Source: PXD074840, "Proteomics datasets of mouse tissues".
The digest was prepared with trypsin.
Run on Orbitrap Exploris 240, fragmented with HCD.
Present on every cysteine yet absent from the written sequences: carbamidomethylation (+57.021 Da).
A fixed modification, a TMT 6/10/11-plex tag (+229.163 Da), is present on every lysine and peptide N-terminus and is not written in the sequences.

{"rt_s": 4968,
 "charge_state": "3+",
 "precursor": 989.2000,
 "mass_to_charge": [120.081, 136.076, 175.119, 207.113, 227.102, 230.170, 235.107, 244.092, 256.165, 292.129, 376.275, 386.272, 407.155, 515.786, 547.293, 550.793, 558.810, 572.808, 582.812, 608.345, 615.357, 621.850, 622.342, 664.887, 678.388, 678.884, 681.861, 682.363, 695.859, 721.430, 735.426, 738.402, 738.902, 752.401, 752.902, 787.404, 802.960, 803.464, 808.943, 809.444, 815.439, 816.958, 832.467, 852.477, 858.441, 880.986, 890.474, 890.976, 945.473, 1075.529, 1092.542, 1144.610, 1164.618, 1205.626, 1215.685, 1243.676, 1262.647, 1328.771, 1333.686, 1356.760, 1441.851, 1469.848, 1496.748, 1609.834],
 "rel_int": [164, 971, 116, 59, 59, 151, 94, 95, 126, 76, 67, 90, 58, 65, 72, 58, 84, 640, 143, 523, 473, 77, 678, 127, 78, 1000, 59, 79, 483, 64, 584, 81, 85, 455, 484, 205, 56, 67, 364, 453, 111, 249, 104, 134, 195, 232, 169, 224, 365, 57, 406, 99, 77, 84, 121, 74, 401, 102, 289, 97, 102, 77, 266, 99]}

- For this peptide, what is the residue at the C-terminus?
  R, that is, arginine.

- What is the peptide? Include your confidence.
  RYPWPTNVLLYAGLFSAGDALQQR 0.99

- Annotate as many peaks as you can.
  120.081 → Imm-F
136.076 → Imm-Y
175.119 → y1
207.113 → internal YA-CO
230.170 → whole tag
235.107 → internal YA
244.092 → internal AGD
292.129 → internal YAG
386.272 → b1
515.786 → b6++
572.808 → b7++
615.357 → y5
622.342 → b8++
678.884 → b9++
735.426 → b10++
787.404 → y7
815.439 → b4-NH3
816.958 → b11++
832.467 → b4
852.477 → b12++
858.441 → y8
880.986 → b13++
945.473 → y9
1092.542 → y10
1144.610 → b7
1205.626 → y11
1215.685 → a8
1243.676 → b8
1262.647 → y12
1328.771 → a9
1333.686 → y13
1356.760 → b9
1441.851 → a10
1469.848 → b10
1496.748 → y14
1609.834 → y15

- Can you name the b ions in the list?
  b1, b4, b6, b7, b8, b9, b10, b11, b12 and b13.